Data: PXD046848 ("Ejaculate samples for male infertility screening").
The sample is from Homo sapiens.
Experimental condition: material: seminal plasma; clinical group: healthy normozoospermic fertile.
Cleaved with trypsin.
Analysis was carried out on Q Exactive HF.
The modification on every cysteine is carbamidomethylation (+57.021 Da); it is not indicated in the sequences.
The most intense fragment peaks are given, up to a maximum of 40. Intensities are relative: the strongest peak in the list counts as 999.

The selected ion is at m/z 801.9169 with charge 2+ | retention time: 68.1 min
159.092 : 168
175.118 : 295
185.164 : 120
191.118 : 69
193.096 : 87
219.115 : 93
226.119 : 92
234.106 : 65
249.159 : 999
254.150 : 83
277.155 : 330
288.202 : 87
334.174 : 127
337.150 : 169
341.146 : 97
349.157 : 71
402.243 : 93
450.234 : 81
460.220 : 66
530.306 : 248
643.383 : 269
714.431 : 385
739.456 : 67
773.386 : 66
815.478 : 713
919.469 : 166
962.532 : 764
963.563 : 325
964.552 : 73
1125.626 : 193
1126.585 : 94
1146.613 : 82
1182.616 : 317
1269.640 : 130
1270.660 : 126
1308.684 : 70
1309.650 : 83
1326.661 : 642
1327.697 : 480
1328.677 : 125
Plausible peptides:
  YLGSGYFTAIQNLR	99%
Mods: none; Error: -0.6 ppm; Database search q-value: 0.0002; Source protein: Lactotransferrin (LTF, P02788); Measured neutral mass: 1601.819 Da; Order taken from the database: Y1-L2
Matched peaks: a2 at 249.159, y8 at 962.532, y7 at 815.478, y12 at 1326.661, y6 at 714.431, b2 at 277.155, y10 at 1182.616, y1 at 175.118, y5 at 643.383, y4 at 530.306, y9 at 1125.626, y11 at 1269.640, b3 at 334.174, y3 at 402.243, y2 at 288.202, y12-NH3 at 1309.650, y12-H2O at 1308.684, b5-H2O at 460.220